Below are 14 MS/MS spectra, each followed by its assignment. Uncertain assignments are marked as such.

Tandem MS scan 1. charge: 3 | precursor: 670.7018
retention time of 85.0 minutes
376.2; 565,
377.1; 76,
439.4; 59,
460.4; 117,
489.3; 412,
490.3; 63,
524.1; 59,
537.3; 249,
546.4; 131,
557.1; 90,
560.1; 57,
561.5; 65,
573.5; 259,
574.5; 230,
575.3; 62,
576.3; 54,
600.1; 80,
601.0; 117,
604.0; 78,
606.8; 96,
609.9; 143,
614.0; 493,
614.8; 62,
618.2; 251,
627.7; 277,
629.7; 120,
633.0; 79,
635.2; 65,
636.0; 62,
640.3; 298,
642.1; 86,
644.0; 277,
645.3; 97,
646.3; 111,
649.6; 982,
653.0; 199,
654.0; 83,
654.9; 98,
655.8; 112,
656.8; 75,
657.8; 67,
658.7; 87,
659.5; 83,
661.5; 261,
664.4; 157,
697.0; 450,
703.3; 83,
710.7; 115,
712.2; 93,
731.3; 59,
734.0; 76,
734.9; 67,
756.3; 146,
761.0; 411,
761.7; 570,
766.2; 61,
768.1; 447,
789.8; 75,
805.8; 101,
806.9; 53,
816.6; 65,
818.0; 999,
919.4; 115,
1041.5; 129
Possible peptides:
* (tmt)-NC(cam)IGQQFAMLELK(tmt) | moderate
Peaks accounted for:
| m/z | ion |
|---|---|
| 376.2 | y1 |
| 377.1 | y1+i |
| 489.3 | y2 |
| 490.3 | y2+i |
| 618.2 | y3 |
| 640.3 | b9^2 |
| 697.0 | b10^2 |
| 731.3 | y4 |
| 761.7 | b11^2 |
| 818.0 | b12^2 |

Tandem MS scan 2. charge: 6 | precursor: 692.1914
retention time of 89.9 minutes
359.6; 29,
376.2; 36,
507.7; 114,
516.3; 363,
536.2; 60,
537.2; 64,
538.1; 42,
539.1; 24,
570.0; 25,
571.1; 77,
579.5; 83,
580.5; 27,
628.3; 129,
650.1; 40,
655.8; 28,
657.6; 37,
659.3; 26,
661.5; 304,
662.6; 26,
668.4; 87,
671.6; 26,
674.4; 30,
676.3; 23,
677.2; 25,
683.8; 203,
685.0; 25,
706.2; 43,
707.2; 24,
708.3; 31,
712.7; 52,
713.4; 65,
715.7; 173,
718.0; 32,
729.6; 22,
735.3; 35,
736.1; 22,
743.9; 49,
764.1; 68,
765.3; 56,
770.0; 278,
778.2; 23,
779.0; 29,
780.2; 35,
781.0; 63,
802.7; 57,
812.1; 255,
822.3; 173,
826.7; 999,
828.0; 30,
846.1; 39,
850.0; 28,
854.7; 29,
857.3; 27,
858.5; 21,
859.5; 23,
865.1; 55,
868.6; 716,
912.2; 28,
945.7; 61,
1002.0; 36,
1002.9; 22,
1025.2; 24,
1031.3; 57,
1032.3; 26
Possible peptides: no reliable match

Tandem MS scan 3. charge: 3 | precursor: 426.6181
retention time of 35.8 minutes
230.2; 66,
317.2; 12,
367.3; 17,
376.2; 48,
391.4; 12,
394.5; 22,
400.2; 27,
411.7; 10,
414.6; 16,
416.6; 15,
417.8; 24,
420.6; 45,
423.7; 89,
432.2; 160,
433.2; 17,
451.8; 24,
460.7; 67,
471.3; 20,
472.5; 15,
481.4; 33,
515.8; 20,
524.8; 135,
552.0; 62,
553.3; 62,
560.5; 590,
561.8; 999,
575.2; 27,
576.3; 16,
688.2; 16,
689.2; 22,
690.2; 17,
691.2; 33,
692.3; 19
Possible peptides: no reliable match

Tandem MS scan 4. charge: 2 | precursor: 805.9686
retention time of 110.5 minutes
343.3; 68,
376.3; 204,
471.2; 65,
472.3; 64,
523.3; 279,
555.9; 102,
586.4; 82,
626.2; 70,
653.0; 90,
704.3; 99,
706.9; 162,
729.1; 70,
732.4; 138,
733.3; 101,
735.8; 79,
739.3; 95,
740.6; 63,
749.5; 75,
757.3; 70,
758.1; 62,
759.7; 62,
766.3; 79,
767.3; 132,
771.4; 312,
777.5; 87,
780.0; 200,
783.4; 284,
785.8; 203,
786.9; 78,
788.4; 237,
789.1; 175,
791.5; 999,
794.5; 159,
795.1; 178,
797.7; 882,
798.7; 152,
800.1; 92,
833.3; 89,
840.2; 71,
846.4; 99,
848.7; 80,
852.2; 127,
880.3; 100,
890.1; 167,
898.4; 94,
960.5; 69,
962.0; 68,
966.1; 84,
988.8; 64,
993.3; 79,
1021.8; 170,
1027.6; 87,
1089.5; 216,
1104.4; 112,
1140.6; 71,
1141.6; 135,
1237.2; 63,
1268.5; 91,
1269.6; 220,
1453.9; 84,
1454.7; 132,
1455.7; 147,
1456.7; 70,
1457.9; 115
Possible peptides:
* (tmt)-IQNFLNEFK(tmt) | moderate
Peaks accounted for:
| m/z | ion |
|---|---|
| 343.3 | b1 |
| 376.3 | y1 |
| 471.2 | b2 |
| 523.3 | y2 |
| 732.4 | b4 |
| 749.5 | y4-NH3 |
| 766.3 | y4 |
| 1140.6 | y7 |
| 1268.5 | y8 |

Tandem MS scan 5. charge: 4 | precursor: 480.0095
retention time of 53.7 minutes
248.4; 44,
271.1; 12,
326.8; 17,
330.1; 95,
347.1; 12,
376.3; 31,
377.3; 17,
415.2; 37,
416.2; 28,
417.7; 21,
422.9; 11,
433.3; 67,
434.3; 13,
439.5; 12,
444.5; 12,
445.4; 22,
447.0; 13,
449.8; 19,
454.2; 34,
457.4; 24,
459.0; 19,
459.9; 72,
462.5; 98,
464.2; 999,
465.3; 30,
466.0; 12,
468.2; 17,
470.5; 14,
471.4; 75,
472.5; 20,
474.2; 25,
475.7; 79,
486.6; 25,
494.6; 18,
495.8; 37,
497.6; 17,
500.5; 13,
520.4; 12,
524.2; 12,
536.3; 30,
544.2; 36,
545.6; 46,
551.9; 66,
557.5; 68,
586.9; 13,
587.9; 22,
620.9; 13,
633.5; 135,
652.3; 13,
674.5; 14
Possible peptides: no confident match

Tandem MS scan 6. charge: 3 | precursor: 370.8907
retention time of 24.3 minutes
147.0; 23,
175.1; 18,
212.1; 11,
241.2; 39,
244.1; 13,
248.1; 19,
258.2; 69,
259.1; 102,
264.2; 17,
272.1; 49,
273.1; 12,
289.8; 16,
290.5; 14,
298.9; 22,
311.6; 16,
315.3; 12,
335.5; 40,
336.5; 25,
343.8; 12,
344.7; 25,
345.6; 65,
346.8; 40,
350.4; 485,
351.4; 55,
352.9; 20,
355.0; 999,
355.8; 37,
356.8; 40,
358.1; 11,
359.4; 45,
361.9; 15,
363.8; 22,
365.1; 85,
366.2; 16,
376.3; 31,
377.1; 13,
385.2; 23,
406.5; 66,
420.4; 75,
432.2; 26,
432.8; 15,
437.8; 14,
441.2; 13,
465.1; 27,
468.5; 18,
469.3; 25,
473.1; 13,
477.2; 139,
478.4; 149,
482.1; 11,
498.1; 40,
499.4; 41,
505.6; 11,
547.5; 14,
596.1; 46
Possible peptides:
* (tmt)-ERPNLPR | moderate
Peaks accounted for:
| m/z | ion |
|---|---|
| 272.1 | y2 |
| 298.9 | y5^2 |
| 355.0 | b4-H2O^2 |
| 363.8 | b4^2 |
| 365.1 | prec-H2O^3 |
| 385.2 | y3 |
| 420.4 | b5^2 |
| 499.4 | y4 |

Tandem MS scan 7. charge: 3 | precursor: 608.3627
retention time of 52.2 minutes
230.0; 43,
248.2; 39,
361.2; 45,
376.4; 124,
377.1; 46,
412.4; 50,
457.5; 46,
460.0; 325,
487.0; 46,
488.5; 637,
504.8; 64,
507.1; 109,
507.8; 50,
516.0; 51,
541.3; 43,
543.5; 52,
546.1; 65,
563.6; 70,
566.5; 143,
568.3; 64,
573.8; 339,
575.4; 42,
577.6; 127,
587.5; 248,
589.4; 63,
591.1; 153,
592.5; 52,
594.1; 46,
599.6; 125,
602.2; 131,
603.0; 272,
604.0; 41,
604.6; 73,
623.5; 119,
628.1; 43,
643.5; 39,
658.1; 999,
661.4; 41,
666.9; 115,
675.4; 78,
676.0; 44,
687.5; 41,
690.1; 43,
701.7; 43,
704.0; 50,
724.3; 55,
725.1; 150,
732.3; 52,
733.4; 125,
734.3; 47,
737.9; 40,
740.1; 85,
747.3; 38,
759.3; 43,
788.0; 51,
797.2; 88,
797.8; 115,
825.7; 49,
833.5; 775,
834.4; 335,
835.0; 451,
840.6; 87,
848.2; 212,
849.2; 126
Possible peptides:
* (tmt)-MIMQDK(tmt)LEK(tmt) | moderate
Peaks accounted for:
| m/z | ion |
|---|---|
| 361.2 | b1 |
| 376.4 | y1 |
| 488.5 | y4^2 |
| 675.4 | y7^2 |
| 733.4 | b4 |
| 734.3 | b4+i |

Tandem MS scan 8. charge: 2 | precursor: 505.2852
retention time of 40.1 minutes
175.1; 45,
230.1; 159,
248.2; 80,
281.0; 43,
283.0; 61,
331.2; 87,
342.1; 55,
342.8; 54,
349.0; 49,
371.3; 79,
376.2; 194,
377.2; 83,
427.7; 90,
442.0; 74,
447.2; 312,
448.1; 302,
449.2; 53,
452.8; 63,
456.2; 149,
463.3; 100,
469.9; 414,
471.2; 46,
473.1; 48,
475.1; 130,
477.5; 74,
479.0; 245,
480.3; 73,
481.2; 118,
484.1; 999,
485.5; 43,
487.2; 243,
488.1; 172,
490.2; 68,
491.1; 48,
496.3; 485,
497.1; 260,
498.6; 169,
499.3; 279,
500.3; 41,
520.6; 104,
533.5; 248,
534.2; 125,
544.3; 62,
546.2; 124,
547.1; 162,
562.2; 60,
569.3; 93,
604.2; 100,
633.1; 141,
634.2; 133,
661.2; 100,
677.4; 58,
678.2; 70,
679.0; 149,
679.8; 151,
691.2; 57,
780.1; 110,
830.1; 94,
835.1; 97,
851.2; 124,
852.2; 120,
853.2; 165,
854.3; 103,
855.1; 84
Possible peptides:
* (tmt)-FAVGSGSR | moderate
Peaks accounted for:
| m/z | ion |
|---|---|
| 175.1 | y1 |
| 349.0 | a1 |
| 463.3 | y5 |
| 496.3 | prec-H2O^2 |
| 547.1 | b3 |
| 562.2 | y6 |
| 604.2 | b4 |
| 633.1 | y7 |
| 691.2 | b5 |
| 835.1 | b7 |

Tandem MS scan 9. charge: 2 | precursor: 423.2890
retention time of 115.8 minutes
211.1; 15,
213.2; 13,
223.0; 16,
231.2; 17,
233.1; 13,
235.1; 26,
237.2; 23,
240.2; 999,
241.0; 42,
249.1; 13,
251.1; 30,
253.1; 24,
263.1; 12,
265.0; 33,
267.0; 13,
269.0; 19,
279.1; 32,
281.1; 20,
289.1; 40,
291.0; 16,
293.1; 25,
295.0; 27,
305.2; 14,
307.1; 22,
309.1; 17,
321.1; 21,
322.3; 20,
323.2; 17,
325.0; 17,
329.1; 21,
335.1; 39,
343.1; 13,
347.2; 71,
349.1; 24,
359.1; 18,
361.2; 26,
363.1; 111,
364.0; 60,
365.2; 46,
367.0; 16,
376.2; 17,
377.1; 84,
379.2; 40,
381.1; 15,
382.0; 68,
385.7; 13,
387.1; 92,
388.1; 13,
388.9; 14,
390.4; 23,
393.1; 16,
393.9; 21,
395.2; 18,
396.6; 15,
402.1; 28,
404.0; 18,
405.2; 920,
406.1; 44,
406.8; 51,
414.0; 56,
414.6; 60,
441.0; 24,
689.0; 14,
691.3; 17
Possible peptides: none found

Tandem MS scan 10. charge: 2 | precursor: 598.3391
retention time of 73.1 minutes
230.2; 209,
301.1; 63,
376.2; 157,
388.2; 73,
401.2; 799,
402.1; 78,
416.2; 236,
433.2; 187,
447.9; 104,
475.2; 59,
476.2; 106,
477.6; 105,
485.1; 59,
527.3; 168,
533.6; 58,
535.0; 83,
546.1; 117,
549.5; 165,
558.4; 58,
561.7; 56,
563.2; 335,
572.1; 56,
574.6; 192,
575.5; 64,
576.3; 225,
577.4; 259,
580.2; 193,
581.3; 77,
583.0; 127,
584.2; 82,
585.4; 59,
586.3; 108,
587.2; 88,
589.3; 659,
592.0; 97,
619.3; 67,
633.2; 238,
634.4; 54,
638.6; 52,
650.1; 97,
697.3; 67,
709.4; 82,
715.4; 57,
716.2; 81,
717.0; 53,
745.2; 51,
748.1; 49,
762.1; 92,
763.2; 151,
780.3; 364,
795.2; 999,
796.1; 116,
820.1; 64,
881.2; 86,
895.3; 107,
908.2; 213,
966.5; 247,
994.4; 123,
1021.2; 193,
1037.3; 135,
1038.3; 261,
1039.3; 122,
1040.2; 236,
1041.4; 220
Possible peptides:
* (tmt)-AFTMDILR | low
Peaks accounted for:
| m/z | ion |
|---|---|
| 301.1 | b1 |
| 401.2 | y3 |
| 402.1 | y3+i |
| 447.9 | b2 or y7^2 |
| 589.3 | prec-H2O^2 |
| 748.1 | y6 |
| 795.2 | b5 |
| 796.1 | b5+i |
| 895.3 | y7 |
| 908.2 | b6 |
| 1021.2 | b7 |

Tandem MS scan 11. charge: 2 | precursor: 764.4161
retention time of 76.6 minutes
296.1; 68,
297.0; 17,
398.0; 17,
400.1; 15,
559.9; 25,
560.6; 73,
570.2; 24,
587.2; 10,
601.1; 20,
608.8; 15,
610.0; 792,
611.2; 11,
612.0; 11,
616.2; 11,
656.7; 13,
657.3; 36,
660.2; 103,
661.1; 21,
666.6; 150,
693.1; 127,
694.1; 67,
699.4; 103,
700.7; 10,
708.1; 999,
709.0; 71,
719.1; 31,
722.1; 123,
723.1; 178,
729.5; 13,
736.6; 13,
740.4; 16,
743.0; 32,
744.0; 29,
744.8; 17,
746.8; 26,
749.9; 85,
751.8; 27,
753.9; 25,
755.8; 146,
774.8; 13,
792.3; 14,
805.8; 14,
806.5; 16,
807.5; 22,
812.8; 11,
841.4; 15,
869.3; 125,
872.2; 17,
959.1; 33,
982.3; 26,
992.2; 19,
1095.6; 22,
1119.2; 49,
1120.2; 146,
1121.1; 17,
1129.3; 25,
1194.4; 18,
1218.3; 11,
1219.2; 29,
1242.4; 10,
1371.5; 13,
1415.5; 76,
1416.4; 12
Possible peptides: not identified

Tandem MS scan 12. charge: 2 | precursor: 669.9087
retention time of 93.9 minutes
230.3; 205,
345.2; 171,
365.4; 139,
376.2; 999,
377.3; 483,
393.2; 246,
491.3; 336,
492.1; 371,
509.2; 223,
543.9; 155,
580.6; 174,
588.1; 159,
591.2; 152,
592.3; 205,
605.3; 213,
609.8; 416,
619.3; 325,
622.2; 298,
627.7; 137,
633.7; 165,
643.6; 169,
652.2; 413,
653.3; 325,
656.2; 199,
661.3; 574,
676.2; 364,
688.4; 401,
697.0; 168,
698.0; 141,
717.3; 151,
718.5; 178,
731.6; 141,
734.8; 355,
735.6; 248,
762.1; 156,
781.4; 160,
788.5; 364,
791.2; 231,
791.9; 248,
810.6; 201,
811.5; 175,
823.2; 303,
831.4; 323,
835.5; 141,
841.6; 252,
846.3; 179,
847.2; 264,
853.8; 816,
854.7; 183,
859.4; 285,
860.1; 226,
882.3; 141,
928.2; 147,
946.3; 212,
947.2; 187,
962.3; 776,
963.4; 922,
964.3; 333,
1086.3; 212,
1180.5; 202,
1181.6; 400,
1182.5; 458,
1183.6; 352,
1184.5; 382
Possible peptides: no reliable match

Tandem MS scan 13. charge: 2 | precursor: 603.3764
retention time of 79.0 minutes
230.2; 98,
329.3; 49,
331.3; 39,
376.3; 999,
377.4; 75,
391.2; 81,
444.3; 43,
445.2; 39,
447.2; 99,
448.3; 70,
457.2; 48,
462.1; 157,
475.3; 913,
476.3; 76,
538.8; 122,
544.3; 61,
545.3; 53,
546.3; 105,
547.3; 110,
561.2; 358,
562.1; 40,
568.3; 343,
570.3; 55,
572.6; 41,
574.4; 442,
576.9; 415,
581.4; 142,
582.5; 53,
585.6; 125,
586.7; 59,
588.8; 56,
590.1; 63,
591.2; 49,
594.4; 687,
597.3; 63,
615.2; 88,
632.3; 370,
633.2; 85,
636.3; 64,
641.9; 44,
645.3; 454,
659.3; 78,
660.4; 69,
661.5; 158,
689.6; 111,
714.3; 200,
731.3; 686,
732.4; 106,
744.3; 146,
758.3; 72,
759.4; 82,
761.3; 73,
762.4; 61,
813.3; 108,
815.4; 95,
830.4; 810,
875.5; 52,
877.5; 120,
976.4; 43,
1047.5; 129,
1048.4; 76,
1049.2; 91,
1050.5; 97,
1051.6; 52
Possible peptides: none found

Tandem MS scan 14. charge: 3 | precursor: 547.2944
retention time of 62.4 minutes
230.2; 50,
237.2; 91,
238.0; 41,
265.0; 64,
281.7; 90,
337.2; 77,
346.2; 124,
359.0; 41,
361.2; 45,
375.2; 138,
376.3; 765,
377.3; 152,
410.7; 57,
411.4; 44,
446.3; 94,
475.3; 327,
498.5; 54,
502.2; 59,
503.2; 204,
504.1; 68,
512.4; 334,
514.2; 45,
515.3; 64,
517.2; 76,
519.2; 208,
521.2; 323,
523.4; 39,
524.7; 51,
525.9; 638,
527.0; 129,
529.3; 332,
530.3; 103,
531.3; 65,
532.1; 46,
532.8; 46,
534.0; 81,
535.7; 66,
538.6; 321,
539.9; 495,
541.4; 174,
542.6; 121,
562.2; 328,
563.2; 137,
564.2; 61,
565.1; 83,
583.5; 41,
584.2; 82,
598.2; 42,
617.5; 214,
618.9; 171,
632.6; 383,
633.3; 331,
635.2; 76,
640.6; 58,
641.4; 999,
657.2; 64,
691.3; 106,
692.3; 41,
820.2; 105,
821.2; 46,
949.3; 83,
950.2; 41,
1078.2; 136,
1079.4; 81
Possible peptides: not identified

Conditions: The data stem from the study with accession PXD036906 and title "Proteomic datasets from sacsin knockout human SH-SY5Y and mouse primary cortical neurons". Sample from Mus musculus. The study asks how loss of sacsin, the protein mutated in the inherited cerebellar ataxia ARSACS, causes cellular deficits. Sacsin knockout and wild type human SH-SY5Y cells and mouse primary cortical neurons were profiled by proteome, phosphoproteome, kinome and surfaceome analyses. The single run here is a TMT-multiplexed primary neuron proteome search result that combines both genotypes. enzyme=trypsin. Fragmentation was done with CID. Fragment tolerance: 0.5 m/z.